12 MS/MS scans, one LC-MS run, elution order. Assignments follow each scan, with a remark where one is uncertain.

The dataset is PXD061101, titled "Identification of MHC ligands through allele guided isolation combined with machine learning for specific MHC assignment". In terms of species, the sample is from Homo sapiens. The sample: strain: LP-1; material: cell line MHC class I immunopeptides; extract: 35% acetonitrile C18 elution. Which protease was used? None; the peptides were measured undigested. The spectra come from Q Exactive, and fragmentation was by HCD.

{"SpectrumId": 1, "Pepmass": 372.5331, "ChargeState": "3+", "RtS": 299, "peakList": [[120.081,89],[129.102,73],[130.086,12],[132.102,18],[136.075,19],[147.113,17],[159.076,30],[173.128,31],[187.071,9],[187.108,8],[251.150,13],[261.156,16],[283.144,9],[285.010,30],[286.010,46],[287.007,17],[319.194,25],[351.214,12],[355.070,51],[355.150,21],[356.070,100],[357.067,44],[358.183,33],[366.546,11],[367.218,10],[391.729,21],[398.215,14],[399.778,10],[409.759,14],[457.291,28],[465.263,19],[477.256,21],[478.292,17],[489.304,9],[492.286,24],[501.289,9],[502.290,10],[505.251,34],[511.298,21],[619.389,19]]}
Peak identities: 120.08 [imm. F], 129.10 [y1-H2O+], 130.09 [y1-NH3+], 147.11 [y1+], 159.08 [b2+], 261.16 [y2+], 398.22 [y3+], 511.30 [y4+]
Ranking:
1. ASALDFLHNK 90%
Modified residues: none; Explained intensity: 27%

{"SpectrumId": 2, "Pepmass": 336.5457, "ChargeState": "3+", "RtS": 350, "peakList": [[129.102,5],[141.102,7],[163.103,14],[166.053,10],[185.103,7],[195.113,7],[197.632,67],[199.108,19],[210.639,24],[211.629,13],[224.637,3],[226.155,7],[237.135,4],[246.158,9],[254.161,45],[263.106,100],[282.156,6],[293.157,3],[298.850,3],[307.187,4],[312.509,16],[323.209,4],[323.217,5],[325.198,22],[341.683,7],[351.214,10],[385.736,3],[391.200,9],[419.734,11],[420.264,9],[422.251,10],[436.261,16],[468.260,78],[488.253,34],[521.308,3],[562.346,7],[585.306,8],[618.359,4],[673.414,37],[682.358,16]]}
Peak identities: 163.10 [b3++], 211.63 [b4++], 237.14 [b2-NH3+], 246.16 [y2+], 254.16 [b2+], 307.19 [b3-H2O+], 325.20 [b3+], 422.25 [b4+]
Ranking:
1. PRAPLARAR 65%
Probable second peptide in the scan: APRPPPKPM[Oxidation], charge 3, m/z 336.19; its peaks: 166.05 [y1+], 263.11 [y2+], 391.20 [y3+], 488.25 [y4+], 585.31 [y5+], 682.36 [y6+]

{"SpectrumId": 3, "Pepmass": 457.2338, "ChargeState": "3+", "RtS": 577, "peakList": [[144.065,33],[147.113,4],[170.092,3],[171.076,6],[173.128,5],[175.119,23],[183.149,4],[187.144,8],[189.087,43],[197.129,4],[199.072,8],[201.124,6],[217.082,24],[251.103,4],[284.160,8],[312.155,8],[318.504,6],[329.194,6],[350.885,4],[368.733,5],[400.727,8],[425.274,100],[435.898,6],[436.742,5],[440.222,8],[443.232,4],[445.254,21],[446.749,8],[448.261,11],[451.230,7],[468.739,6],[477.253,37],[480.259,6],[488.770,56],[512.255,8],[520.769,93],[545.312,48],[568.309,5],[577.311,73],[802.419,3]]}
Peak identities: no ion series assigned
Ranking: no reliable match

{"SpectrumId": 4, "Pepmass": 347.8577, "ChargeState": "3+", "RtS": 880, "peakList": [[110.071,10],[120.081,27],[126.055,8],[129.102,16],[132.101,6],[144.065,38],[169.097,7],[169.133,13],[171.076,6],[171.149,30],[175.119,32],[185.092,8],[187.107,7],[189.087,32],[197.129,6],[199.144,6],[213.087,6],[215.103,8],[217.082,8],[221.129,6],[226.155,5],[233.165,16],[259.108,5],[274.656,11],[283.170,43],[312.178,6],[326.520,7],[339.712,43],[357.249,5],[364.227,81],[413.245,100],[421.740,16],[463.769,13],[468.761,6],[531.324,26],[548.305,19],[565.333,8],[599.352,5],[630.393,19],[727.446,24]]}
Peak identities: 110.07 [imm. H], 120.08 [imm. F], 175.12 [y1+], 189.09 [a2+], 217.08 [b2+], 274.66 [y4-NH3++], 283.17 [y4++], 312.18 [y2+], 339.71 [y5++], 413.25 [y6++], 463.77 [y7++], 548.31 [y4-NH3+], 565.33 [y4+]
Ranking:
1. DTFLPRHR 98%
Modified residues: none; Explained intensity: 48%; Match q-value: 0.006

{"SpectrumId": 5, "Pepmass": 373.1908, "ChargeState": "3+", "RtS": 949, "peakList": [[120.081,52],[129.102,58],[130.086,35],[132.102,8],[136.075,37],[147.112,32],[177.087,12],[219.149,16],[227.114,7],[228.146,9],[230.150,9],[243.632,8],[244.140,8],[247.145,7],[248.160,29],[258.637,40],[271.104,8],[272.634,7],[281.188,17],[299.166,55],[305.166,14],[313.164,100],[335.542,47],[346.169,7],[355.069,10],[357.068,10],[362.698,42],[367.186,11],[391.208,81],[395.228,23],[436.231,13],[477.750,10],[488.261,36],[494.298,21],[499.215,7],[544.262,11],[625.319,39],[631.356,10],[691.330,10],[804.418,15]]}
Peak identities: 120.08 [imm. F], 136.08 [imm. Y], 177.09 [y2+], 227.11 [b2-NH3+], 244.14 [b2+], 272.63 [b4++], 346.17 [b5++], 367.19 [precursor-H2O+++], 544.26 [b4+], 691.33 [b5+], 804.42 [b6+]
Ranking:
1. SRYHFLHSA 75%

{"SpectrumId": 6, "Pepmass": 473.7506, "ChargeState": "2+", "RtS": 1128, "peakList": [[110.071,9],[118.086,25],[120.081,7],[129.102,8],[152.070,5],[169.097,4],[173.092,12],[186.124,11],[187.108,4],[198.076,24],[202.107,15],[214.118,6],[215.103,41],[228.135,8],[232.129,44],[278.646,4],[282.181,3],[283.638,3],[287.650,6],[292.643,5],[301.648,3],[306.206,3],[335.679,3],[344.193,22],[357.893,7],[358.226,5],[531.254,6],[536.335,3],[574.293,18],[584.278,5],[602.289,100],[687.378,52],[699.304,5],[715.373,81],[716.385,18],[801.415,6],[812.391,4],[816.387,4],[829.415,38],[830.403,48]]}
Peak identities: 118.09 [y1+], 214.12 [y2-H2O+], 215.10 [y2-NH3+], 228.14 [int. IN], 232.13 [y2+], 292.64 [b6-H2O++], 301.65 [b6++], 531.25 [b5+], 574.29 [a6+], 584.28 [b6-H2O+], 602.29 [b6+], 687.38 [a7+], 715.37 [b7+], 801.42 [a8+], 812.39 [b8-NH3+], 829.42 [b8+]
Ranking:
1. GTRESAINV 75%
2. TSARDAINV 15%

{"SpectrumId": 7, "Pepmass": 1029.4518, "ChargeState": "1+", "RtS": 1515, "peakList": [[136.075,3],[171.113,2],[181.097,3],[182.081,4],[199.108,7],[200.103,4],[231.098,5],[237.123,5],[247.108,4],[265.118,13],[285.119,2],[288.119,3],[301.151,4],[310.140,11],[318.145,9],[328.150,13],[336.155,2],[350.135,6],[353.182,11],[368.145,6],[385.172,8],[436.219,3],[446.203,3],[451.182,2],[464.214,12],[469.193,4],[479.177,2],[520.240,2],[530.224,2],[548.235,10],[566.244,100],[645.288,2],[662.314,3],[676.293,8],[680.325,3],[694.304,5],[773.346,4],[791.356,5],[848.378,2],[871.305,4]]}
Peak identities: 136.08 [imm. Y], 182.08 [y1+], 265.12 [a2+], 310.14 [y2+], 350.14 [b3+], 451.18 [a4+], 479.18 [b4+], 662.31 [y6-H2O+], 680.33 [y6+], 848.38 [b8+]
Ranking:
1. EYGEAVAQY 85%
2. TIQFDGEGY 10%
Modified residues: none; Explained intensity: 17%; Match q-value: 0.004

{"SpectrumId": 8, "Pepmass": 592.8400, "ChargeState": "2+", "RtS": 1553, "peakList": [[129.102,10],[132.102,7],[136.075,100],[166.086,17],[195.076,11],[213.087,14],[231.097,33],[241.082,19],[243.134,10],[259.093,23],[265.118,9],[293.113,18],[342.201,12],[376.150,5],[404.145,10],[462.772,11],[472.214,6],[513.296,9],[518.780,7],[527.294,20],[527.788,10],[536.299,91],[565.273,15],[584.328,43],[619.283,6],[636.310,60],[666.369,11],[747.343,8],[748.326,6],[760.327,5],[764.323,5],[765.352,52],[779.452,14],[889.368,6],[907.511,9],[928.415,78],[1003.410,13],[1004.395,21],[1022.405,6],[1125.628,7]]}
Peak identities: no ion series assigned
Ranking: unassigned

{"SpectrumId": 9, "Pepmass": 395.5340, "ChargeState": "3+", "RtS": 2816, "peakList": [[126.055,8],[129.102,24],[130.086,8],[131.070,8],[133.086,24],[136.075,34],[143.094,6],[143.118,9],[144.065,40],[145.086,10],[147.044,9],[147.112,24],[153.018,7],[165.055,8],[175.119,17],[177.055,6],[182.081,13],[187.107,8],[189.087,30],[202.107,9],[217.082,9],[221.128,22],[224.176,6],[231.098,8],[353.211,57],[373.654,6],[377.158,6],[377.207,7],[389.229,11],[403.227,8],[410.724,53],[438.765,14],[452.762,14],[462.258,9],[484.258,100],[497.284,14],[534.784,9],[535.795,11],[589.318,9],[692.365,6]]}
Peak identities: no ion series assigned
Ranking: not identified

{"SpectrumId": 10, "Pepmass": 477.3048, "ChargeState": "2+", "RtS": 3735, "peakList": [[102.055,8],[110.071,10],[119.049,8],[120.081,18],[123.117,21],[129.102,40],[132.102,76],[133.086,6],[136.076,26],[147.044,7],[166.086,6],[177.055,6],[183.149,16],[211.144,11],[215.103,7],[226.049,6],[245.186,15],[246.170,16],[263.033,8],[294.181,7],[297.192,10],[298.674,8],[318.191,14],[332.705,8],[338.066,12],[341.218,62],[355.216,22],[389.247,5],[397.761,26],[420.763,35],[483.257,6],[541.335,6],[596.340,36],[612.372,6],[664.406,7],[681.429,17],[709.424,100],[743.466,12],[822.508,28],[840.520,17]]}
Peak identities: 132.10 [y1+], 183.15 [a2+], 211.14 [b2+], 245.19 [y2+], 297.19 [int. PAK], 298.67 [b6++], 355.22 [b7++], 420.76 [y8++], 483.26 [int. PAKAD], 596.34 [b6+], 681.43 [a7+], 709.42 [b7+], 743.47 [y7+], 822.51 [b8+], 840.52 [y8+]
Ranking:
1. LPAKADLLL 90%
Modified residues: none; Explained intensity: 54%; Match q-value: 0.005

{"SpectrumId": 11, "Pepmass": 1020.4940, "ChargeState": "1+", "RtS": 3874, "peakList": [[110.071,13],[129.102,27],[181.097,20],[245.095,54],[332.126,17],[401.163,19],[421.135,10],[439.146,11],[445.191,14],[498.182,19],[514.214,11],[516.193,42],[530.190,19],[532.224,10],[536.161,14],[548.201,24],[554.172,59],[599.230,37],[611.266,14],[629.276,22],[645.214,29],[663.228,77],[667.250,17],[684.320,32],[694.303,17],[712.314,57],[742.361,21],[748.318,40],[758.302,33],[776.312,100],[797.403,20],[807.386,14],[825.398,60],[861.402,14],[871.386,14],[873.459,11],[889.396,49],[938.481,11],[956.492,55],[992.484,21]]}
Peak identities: 181.10 [b2-CH4SO+], 245.10 [b2+], 332.13 [b3+], 401.16 [int. PSSE], 445.19 [int. SEDL], 516.19 [int. PSSED], 530.19 [b5-H2O+], 548.20 [b5+], 599.23 [b6-CH4SO+], 629.28 [int. PSSEDL], 645.21 [b6-H2O+], 663.23 [b6+], 712.31 [b7-CH4SO+], 748.32 [a7+], 758.30 [b7-H2O+], 776.31 [b7+], 825.40 [b8-CH4SO+], 861.40 [a8+], 871.39 [b8-H2O+], 873.46 [y8+], 889.40 [b8+], 956.49 [precursor-CH4SO+]
Ranking:
1. M[Oxidation]PSSEDLLL 99%
Modified residues: oxidation on M1; Explained intensity: 70%; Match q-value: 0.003

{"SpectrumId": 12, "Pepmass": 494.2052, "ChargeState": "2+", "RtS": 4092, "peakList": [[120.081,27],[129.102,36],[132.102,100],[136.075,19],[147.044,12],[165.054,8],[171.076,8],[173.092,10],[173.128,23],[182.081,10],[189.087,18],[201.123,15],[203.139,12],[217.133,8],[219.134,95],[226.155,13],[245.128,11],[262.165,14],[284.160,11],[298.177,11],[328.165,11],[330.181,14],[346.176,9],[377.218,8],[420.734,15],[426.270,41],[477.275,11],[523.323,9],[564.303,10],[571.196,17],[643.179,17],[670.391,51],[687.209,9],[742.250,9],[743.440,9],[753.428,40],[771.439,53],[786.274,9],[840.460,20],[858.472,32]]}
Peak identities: no ion series assigned
Ranking: unknown